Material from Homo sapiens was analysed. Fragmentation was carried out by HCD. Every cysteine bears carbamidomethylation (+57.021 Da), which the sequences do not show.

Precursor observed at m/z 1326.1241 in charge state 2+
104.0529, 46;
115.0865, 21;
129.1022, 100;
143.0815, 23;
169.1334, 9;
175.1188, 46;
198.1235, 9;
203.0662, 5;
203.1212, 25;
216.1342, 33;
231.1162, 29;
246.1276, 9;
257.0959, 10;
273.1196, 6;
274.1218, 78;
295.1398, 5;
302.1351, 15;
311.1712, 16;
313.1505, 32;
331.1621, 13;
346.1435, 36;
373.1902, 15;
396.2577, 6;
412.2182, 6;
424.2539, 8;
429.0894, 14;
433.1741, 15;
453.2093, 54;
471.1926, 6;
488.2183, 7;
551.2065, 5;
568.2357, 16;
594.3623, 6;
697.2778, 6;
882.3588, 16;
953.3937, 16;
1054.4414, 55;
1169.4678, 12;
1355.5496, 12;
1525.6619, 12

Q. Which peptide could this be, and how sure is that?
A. (carb)-VMVDSKPVNLGLWDTAGQEDYDR
Reliability: 99%

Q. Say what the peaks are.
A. y1+ = 175.1188; y3+ = 453.2093; y4+ = 568.2357; y5+ = 697.2778; y7+ = 882.3588; y8+ = 953.3937; y9+ = 1054.4414; y10+ = 1169.4678; y11+ = 1355.5496; y13+ = 1525.6619; b1+ = 143.0815; b2+ = 274.1218; b3+ = 373.1902; b4+ = 488.2183; y2-NH3+ = 273.1196; y4-NH3+ = 551.2065; a1+ = 115.0865; a2+ = 246.1276; int. SK-H2O = 198.1235; int. DS = 203.0662; int. MV-CO = 203.1212; int. SK = 216.1342; int. MV = 231.1162; int. VDS = 302.1351; int. PVN = 311.1712; int. DSK-H2O = 313.1505; int. DSK = 331.1621; int. MVD = 346.1435; int. PVNL = 424.2539; int. MVDS = 433.1741; int. PVNLGL = 594.3623; imm M = 104.0529

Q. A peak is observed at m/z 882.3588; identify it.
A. At m/z 882.3588 the ion is y7+, which denotes the last 7 residues (GQEDYDR), charge 1+.

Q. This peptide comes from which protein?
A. Ras-related C3 botulinum toxin substrate 2 (RAC2, P15153), residues 44 to 66.

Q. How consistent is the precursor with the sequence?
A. A theoretical m/z of 1326.1239 puts the error at +0.1 ppm.